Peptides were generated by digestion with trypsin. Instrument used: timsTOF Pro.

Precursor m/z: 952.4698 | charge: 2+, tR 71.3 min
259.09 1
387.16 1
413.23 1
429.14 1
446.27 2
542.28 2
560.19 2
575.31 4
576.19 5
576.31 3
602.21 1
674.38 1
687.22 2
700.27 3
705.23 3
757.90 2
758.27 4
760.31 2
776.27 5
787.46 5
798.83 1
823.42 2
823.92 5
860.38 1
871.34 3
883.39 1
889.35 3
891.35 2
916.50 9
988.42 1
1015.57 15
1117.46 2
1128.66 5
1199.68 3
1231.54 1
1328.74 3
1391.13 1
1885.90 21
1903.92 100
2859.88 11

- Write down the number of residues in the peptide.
  The peptide is 17 residues long.

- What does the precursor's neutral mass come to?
  The expression (m/z − 1.00728) × 2 evaluates to 1902.925 Da.

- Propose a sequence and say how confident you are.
  EEMGEEAIVELVENGKK (90%)

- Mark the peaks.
  446.27 y4 | 575.31 y5 | 674.38 y6 | 787.46 y7 | 916.50 y8 | 1015.57 y9 | 1128.66 y10 | 1199.68 y11 | 1328.74 y12 | 757.90 y14²⁺ | 823.42 y15²⁺ | 259.09 b2 | 576.19 b5 | 705.23 b6 | 776.27 b7 | 889.35 b8 | 988.42 b9 | 1117.46 b10 | 429.14 b4-H2O | 687.22 b6-H2O | 758.27 b7-H2O | 871.34 b8-H2O | 1903.92 parent | 413.23 int EAIV

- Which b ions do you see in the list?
  b2, b5, b6, b7, b8, b9 and b10.